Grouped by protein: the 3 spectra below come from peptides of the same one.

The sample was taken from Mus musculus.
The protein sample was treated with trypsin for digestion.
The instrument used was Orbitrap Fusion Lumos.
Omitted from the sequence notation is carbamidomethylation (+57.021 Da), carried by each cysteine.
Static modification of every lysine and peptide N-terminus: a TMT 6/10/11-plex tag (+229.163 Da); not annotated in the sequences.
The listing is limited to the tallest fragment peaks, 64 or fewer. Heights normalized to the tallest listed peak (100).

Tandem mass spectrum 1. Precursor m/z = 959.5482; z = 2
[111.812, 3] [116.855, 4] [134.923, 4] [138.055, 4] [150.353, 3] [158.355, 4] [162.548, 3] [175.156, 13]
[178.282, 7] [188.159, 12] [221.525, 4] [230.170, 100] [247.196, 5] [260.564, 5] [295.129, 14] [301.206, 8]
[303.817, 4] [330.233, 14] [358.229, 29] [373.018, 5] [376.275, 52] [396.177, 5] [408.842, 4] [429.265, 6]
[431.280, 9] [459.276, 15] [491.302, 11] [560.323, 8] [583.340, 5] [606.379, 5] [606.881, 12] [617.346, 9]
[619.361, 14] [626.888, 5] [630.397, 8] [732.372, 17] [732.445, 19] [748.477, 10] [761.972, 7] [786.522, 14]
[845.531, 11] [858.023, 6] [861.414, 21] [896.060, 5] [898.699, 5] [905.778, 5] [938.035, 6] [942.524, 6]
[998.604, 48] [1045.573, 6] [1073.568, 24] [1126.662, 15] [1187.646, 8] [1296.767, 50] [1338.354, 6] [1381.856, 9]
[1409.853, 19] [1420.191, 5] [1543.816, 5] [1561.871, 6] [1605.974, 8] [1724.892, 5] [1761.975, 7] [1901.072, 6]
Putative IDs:
1) QTTGDEVLIIQDK, 0.99
Peak assignments:
230.170	intact tag
330.233	a1+
358.229	b1+
376.275	y1+
431.280	a2+
459.276	b2+
491.302	y2+
560.323	b3+
617.346	b4+
619.361	y3+
732.372	b5+
732.445	y4+
845.531	y5+
861.414	b6+
1045.573	a8+
1073.568	b8+

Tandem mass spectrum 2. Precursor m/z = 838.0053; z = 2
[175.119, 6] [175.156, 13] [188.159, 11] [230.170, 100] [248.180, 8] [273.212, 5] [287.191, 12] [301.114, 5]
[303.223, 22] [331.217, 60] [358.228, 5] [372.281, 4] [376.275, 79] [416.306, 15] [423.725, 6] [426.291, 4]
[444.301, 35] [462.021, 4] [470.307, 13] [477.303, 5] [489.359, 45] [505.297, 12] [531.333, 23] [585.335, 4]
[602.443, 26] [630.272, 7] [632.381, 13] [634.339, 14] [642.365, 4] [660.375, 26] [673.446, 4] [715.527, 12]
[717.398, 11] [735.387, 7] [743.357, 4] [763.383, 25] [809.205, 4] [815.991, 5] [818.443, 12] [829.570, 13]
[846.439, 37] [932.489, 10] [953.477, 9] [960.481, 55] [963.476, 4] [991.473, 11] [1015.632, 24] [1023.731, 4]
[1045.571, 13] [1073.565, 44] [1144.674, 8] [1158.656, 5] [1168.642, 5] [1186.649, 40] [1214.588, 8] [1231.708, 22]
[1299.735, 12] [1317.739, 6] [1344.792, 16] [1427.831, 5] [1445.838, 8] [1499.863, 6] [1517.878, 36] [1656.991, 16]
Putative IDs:
1) TISEGENLLLK, 0.99
Peak assignments:
230.170	intact tag
301.114	GEN internal
303.223	a1+
331.217	b1+
376.275	y1+
416.306	a2+
426.291	b2-H2O+
444.301	b2+
489.359	y2+
531.333	b3+
602.443	y3+
632.381	a4+
642.365	b4-H2O+
660.375	b4+
715.527	y4+
717.398	b5+
818.443	a6+
829.570	y5+
846.439	b6+
932.489	a7+
960.481	b7+
1015.632	y7+
1045.571	a8+
1073.565	b8+
1144.674	y8+
1158.656	a9+
1168.642	b9-H2O+
1186.649	b9+
1231.708	y9+
1299.735	b10+
1344.792	y10+

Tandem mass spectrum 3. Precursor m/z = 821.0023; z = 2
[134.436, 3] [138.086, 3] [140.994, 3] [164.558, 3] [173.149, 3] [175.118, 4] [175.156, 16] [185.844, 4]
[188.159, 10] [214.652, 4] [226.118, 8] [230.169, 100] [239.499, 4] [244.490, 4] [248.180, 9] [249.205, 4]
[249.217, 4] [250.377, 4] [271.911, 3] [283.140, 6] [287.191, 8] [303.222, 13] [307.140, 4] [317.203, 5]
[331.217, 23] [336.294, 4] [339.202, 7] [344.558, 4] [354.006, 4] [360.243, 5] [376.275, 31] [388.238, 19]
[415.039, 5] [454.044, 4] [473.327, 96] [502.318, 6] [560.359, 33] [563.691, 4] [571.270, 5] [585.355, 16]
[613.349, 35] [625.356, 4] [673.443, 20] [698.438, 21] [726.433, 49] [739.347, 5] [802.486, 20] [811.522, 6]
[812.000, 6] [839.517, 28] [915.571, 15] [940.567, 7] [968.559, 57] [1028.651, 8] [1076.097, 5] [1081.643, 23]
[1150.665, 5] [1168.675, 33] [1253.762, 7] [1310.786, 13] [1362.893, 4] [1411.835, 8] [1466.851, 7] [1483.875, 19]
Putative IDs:
1) TGPQLLELSPK, 0.99
Peak assignments:
226.118	PQ internal
230.169	intact tag
283.140	GPQ internal
303.222	a1+
331.217	b1+
339.202	PQL internal
360.243	a2+
376.275	y1+
388.238	b2+
473.327	y2+
560.359	y3+
585.355	a4+
613.349	b4+
673.443	y4+
698.438	a5+
726.433	b5+
802.486	y5+
811.522	a6+
812.000	precursor-H2O++
839.517	b6+
915.571	y6+
940.567	a7+
968.559	b7+
1028.651	y7+
1081.643	b8+
1150.665	b9-H2O+
1168.675	b9+
1253.762	y9+
1310.786	y10+

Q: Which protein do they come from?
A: Dystonin (Dst, Q91ZU6).